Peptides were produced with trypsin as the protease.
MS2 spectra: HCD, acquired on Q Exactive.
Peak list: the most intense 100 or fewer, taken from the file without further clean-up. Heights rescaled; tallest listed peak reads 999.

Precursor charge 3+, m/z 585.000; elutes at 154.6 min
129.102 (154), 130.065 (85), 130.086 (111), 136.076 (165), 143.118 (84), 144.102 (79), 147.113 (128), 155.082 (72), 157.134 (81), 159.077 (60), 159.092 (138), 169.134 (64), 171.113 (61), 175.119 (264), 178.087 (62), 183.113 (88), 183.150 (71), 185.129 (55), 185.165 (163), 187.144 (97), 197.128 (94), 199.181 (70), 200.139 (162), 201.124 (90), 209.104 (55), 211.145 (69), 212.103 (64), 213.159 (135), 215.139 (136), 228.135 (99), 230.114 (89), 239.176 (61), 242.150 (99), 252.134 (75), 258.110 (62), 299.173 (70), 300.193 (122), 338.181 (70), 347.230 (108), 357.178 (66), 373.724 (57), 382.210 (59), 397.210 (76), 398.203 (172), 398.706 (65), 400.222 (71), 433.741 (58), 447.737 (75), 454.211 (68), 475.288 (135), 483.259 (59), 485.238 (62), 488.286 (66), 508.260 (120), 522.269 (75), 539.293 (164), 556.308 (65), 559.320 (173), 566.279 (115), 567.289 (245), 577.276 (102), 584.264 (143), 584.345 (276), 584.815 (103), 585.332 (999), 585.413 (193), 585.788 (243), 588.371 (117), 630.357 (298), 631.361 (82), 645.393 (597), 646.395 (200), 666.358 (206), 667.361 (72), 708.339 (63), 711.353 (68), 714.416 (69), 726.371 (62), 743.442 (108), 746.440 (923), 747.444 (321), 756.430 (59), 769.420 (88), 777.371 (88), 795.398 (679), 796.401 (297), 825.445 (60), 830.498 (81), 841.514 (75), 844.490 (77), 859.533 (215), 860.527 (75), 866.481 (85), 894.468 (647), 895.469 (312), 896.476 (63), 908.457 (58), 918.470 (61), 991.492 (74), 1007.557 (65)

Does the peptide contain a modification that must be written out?
No, there is none to report.

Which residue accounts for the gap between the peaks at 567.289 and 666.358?
Taking the difference yields 99.069, in agreement with valine (V), residue mass 99.068.

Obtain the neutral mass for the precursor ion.
1751.978 Da, the result of (m/z minus 1.00728) times 3.

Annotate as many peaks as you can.
* 147.113 = y1
* 347.230 = y3
* 475.288 = y4
* 588.371 = y5
* 645.393 = y6
* 746.440 = y7
* 373.724 = y7++
* 859.533 = y8
* 230.114 = b2
* 567.289 = b5
* 666.358 = b6
* 795.398 = b7
* 398.203 = b7++
* 894.468 = b8
* 447.737 = b8++
* 1007.557 = b9
* 129.102 = y1-H2O
* 130.086 = y1-NH3
* 841.514 = y8-H2O
* 212.103 = b2-H2O
* 539.293 = a5
* 866.481 = a8
* 143.118 = int. GI-CO
* 159.077 = int. TG
* 171.113 = int. GI
* 183.113 = int. TV-H2O
* 185.165 = int. LV-CO
* 187.144 = int. LT-CO
* 197.128 = int. LT-H2O
* 201.124 = int. TV
* 213.159 = int. LV
* 215.139 = int. LT
* 242.150 = int. IQ
* 299.173 = int. GIQ
* 338.181 = int. SHL
* 400.222 = int. TGIQ
* 398.706 = b7++ M+1
* 646.395 = y6 M+1
* 667.361 = b6 M+1
* 747.444 = y7 M+1
* 796.401 = b7 M+1
* 860.527 = y8 M+1
* 895.469 = b8 M+1
* 896.476 = b8 M+2

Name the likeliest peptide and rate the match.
{"TQSHLVEVLTGIQTVK": 0.99}

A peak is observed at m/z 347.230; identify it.
The m/z 347.230 peak is y3, meaning the last 3 residues (TVK), charge 1+.

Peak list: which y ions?
y1, y3, y4, y5, y6, y7 and y8.

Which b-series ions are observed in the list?
b2, b5, b6, b7, b8 and b9.